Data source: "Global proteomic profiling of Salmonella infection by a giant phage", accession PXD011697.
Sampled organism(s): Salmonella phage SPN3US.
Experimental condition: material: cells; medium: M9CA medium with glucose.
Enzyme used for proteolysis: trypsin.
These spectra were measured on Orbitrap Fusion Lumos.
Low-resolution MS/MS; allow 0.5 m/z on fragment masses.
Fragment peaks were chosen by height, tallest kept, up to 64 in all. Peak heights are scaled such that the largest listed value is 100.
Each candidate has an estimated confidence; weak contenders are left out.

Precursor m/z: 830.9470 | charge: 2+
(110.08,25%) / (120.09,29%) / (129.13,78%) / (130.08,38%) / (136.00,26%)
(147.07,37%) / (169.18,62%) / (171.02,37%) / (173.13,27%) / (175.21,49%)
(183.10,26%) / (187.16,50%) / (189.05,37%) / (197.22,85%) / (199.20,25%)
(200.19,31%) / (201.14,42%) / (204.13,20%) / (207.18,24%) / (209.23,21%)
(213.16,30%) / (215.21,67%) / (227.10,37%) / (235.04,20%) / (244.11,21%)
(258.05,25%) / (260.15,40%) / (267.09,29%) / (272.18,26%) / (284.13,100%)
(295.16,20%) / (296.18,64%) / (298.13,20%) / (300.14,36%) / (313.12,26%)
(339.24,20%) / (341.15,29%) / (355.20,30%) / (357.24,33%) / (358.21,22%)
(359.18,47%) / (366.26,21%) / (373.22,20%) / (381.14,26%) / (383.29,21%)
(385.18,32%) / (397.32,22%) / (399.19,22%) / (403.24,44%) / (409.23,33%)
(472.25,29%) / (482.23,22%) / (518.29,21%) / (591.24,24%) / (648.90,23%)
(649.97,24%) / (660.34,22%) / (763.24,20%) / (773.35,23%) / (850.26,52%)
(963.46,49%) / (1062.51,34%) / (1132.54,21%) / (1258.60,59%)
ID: STLTPVVISNMDE[Methyl]IK
ID confidence: 0.80
Runners-up: STLTPVVISNMD[Methyl]EIK 0.05
The site of the modification is ambiguous.
Measured neutral mass: 1659.879 Da
Fragment ions under the best match:
m/z 129.13: y_1-18
m/z 147.07: y_1
m/z 171.02: b_2-18
m/z 189.05: b_2
m/z 260.15: y_2
m/z 284.13: b_3-18
m/z 385.18: b_4-18
m/z 403.24: y_3
m/z 472.25: a_5
m/z 482.23: b_5-18
m/z 518.29: y_4
m/z 763.24: y_6
m/z 850.26: y_7
m/z 963.46: y_8
m/z 1062.51: y_9
m/z 1258.60: y_11